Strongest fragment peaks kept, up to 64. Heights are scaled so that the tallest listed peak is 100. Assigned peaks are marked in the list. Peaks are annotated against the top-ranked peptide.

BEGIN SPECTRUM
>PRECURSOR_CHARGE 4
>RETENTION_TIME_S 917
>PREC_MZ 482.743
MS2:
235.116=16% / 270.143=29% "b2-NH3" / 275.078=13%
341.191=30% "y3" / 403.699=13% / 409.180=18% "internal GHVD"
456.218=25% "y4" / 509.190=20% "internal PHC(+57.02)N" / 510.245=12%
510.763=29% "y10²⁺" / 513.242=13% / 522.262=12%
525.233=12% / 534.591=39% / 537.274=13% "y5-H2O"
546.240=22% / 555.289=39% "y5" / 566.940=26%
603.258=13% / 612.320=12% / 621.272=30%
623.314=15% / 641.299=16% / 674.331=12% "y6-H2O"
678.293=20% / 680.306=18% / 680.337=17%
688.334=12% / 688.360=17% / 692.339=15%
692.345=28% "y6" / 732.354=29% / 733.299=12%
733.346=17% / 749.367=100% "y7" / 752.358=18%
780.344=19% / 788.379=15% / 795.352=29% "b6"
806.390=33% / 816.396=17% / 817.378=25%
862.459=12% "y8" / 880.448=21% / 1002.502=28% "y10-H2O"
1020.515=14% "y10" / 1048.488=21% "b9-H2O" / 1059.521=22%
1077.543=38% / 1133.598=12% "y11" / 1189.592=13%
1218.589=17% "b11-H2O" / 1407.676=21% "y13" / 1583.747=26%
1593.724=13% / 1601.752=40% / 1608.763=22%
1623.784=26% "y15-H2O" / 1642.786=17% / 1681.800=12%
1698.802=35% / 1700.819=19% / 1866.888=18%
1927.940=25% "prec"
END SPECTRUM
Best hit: TK(+57.02)PHC(+57.02)NIGTIGHVDHGK
ID confidence: 75%
Next best: TKPH(+57.02)C(+57.02)NIGTIGHVDHGK (prob. 10%)
These differ only in where the modification sits.
Protein's organism: Caulobacter vibrioides
Neutral mass: 1926.943 Da

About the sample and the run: Origin (species): Caulobacter vibrioides NA1000. Sample details: strain: NA1000; medium: PYE. The proteins underwent trypsin digestion. Measured on timsTOF Pro.